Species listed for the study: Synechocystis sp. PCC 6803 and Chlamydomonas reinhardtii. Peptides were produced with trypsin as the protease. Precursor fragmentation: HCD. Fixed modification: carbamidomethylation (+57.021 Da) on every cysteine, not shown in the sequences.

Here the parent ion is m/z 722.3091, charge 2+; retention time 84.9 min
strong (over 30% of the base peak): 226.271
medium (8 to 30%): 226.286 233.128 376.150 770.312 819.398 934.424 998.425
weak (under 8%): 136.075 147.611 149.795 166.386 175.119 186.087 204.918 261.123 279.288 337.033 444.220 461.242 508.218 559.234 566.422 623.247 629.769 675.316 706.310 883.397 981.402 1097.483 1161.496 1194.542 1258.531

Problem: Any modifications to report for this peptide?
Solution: Yes; oxidation on M10.

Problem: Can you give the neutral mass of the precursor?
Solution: That works out to 1442.604 Da: (m/z − 1.00728) × 2.

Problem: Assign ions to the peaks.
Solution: 136.075 [Imm-Y], 175.119 [y1], 186.087 [b2], 376.150 [internal-PYD], 444.220 [y4-CH4SO], 508.218 [y4], 623.247 [y5], 629.769 [y10++], 706.310 [y6-CH4SO], 770.312 [y6], 819.398 [y7-CH4SO], 883.397 [y7], 934.424 [y8-CH4SO], 981.402 [y8-NH3], 998.425 [y8], 1097.483 [y9-CH4SO], 1161.496 [y9], 1194.542 [y10-CH4SO], 1258.531 [y10]

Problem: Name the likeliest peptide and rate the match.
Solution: ANPYDIFDAM[Oxidation]DR (confidence 90%)

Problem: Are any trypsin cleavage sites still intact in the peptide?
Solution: No missed cleavages.

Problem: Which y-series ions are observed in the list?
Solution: y1, y4, y5, y6, y7, y8, y9 and y10.

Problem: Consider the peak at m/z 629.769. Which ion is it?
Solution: The peak at m/z 629.769 belongs to y10++, i.e. the last 10 residues (PYDIFDAMDR), charge 2+.

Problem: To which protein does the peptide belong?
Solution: Uncharacterized protein (CHLRE_04g228750v5, A8ITD3, Chlamydomonas reinhardtii), residues 41 to 52.